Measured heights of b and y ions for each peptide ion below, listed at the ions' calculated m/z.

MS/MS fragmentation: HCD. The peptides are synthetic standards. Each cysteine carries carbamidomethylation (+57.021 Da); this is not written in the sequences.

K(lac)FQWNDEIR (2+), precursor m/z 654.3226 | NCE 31
• 175.12 : 9433 (y1)
• 288.20 : 3945 (y2)
• 348.19 : 5297 (b2)
• 417.25 : 2529 (y3)
• 446.20 : 2127 (b6^2)
• 476.25 : 3540 (b3)
• 480.73 : 492 (y7^2)
• 532.27 : 1920 (y4)
• 646.32 : 8979 (y5)
• 662.33 : 2307 (b4)
• 832.39 : 9999 (y6)
• 960.45 : 9403 (y7)
• 1107.52 : 2822 (y8)

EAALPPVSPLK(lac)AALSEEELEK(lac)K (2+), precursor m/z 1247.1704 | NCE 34
• 147.11 : 2442 (y1)
• 201.09 : 3198 (b2)
• 272.12 : 8471 (b3)
• 347.23 : 6957 (y2)
• 589.36 : 1717 (y4)
• 718.40 : 1167 (y5)
• 847.44 : 1470 (y6)
• 1055.07 : 9999 (y18^2)
• 1063.52 : 2151 (y8)
• 1318.67 : 3828 (y11)
• 1518.79 : 1129 (y12)
• 1728.93 : 1697 (y14)
• 1815.96 : 1321 (y15)

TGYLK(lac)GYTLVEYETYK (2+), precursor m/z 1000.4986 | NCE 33
• 147.11 : 6718 (y1)
• 159.08 : 1510 (b2)
• 322.14 : 9486 (b3)
• 411.22 : 3213 (y3)
• 435.22 : 2159 (b4)
• 540.27 : 2522 (y4)
• 635.34 : 1626 (b5)
• 703.33 : 4387 (y5)
• 832.37 : 3669 (y6)
• 931.44 : 2636 (y7)
• 1044.52 : 2224 (y8)
• 1145.57 : 5073 (y9)
• 1308.64 : 3554 (y10)
• 1365.66 : 9999 (y11)
• 1565.77 : 3928 (y12)

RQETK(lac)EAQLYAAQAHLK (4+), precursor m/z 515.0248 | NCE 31
• 147.11 : 8002 (y1)
• 207.61 : 261 (b3^2)
• 260.20 : 9999 (y2)
• 285.17 : 3630 (b2)
• 334.20 : 615 (y6^2)
• 358.19 : 1300 (b5^2)
• 369.72 : 2761 (y7^2)
• 397.26 : 6142 (y3)
• 405.23 : 2151 (y11^3)
• 414.21 : 7060 (b3)
• 422.71 : 2697 (b6^2)
• 448.24 : 161 (y12^3)
• 451.25 : 9159 (y8^2)
• 458.23 : 6718 (b7^2)
• 468.29 : 2264 (y4)
• 507.79 : 2519 (y9^2)
• 596.35 : 803 (y5)
• 599.97 : 731 (b15^3)
• 634.33 : 113 (y16^3)
• 667.39 : 5224 (y6)
• 671.86 : 3598 (y12^2)
• 738.43 : 8451 (y7)
• 795.40 : 227 (b13^2)
• 844.42 : 1694 (b6)
• 901.49 : 5776 (y8)
• 915.45 : 1479 (b7)
• 1014.57 : 1387 (y9)
• 1043.51 : 1277 (b8)
• 1142.63 : 699 (y10)

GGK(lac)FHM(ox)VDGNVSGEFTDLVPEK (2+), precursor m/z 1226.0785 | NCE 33
• 147.11 : 1662 (y1)
• 276.16 : 1434 (y2)
• 315.17 : 1451 (b3)
• 373.21 : 9999 (y3)
• 472.28 : 690 (y4)
• 585.36 : 498 (y5)
• 599.29 : 1526 (b5)
• 659.30 : 350 (b12^2)
• 746.33 : 1066 (b6)
• 845.40 : 363 (b7)
• 960.42 : 642 (b8)
• 1131.49 : 1142 (b10)
• 1230.56 : 1117 (b11)
• 1503.65 : 430 (b14)

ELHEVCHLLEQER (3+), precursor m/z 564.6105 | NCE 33
• 175.12 : 5009 (y1)
• 243.13 : 593 (b2)
• 304.16 : 361 (y2)
• 380.19 : 1587 (b3)
• 432.22 : 1919 (y3)
• 453.20 : 1140 (b7^2)
• 462.75 : 1064 (y7^2)
• 509.24 : 715 (b4)
• 509.74 : 513 (b8^2)
• 542.76 : 873 (y8^2)
• 561.26 : 4426 (y4)
• 592.30 : 781 (y9^2)
• 608.30 : 825 (b5)
• 656.82 : 1716 (y10^2)
• 674.35 : 9999 (y5)
• 725.35 : 1867 (y11^2)
• 768.33 : 1304 (b6)
• 787.43 : 4384 (y6)
• 905.39 : 461 (b7)
• 924.49 : 1271 (y7)
• 1084.52 : 668 (y8)
• 1183.59 : 926 (y9)
• 1312.63 : 243 (y10)

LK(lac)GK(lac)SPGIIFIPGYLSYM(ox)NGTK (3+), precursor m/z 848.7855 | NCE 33
• 147.11 : 1125 (y1)
• 248.16 : 276 (y2)
• 305.18 : 370 (y3)
• 314.21 : 1494 (b2)
• 371.23 : 439 (b3)
• 378.22 : 345 (b6^2)
• 406.73 : 2561 (b7^2)
• 419.22 : 473 (y4)
• 463.27 : 2566 (b8^2)
• 519.81 : 1054 (b9^2)
• 566.26 : 1182 (y5)
• 571.34 : 1439 (b4)
• 593.35 : 621 (b10^2)
• 623.79 : 2983 (y11^2)
• 658.38 : 1398 (b5)
• 680.33 : 344 (y12^2)
• 729.32 : 1186 (y6)
• 812.45 : 3830 (b7)
• 816.36 : 3022 (y7)
• 908.52 : 475 (b16^2)
• 925.54 : 7319 (b8)
• 929.44 : 1614 (y8)
• 1038.62 : 4077 (b9)
• 1092.50 : 1302 (y9)
• 1149.52 : 1680 (y10)
• 1185.69 : 2384 (b10)
• 1246.58 : 9999 (y11)
• 1298.77 : 359 (b11)
• 1359.66 : 485 (y12)
• 1506.73 : 434 (y13)

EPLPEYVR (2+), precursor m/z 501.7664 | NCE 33
• 175.12 : 1240 (y1)
• 227.10 : 1187 (b2)
• 274.19 : 568 (y2)
• 332.18 : 5473 (y5^2)
• 340.19 : 191 (b3)
• 388.72 : 112 (y6^2)
• 437.25 : 2328 (y7^2)
• 437.25 : 2328 (y3)
• 566.28 : 2505 (b5)
• 566.29 : 2505 (y4)
• 663.35 : 9999 (y5)
• 776.43 : 1439 (y6)
• 828.41 : 71 (b7)
• 873.48 : 143 (y7)

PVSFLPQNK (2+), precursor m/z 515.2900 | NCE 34
• 147.11 : 2296 (y1)
• 197.13 : 4550 (b2)
• 261.16 : 1898 (y2)
• 284.16 : 1113 (b3)
• 486.27 : 9999 (y4)
• 599.35 : 1526 (y5)
• 746.42 : 570 (y6)
• 833.45 : 4406 (y7)
• 932.52 : 1337 (y8)

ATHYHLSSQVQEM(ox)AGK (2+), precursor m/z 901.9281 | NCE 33
• 147.11 : 978 (y1)
• 204.13 : 1374 (y2)
• 275.17 : 2240 (y3)
• 310.15 : 9999 (b3)
• 422.21 : 2268 (y4)
• 473.21 : 3152 (b4)
• 513.24 : 1916 (b9^2)
• 551.25 : 1289 (y5)
• 723.36 : 3259 (b6)
• 1025.48 : 1782 (b9)
• 1080.50 : 2944 (y10)
• 1124.55 : 2210 (b10)
• 1193.58 : 1637 (y11)
• 1252.61 : 2298 (b11)
• 1330.64 : 3325 (y12)
• 1381.65 : 1606 (b12)